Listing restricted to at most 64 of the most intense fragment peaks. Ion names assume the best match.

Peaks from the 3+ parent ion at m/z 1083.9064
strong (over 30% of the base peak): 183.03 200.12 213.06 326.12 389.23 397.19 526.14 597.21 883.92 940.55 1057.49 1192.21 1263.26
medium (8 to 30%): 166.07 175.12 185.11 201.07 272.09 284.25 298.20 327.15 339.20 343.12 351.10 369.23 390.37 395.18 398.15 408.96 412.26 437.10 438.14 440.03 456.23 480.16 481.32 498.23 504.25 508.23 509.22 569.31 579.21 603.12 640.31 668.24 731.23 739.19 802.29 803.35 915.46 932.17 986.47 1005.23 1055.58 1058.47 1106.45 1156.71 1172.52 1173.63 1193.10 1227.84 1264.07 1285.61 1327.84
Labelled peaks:
175.12	y1
389.23	y3
504.25	y4
603.12	y5
731.23	y6
802.29	y7
915.46	y8
986.47	y9
1057.49	y10
1172.52	y11
1285.61	y12
883.92	y16 2+
940.55	y17 2+
1005.23	y18 2+
1055.58	y19 2+
1106.45	y20 2+
1156.71	y21 2+
1192.21	y22 2+
1227.84	y23 2+
1263.26	y24 2+
1327.84	y25 2+
200.12	b2
412.26	b4
183.03	b2-NH3
395.18	b4-NH3
508.23	b5-NH3
579.21	b6-NH3
390.37	y3 isotope
509.22	b5-NH3 isotope
803.35	y7 isotope
1058.47	y10 isotope
1173.63	y11 isotope
Suggested sequence: AQPDLAEAAATTTENPLQK[+14.0157]IDAALAQVDTLR
Posterior probability: 65%
Next best: AQPDLAEAAATTTE[+14.0157]NPLQKIDAALAQVDTLR (15%)
Too few site-determining ions to place the modification firmly.

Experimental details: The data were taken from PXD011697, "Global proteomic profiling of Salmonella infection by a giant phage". Organism of origin: Salmonella phage SPN3US. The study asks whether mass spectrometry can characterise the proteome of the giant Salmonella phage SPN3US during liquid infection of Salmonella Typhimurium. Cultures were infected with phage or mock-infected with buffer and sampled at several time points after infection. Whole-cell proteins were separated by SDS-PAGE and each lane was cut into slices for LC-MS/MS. The digest was prepared with trypsin. Data acquired on Orbitrap Fusion Lumos. Expect fragment mass errors of up to 0.5 m/z.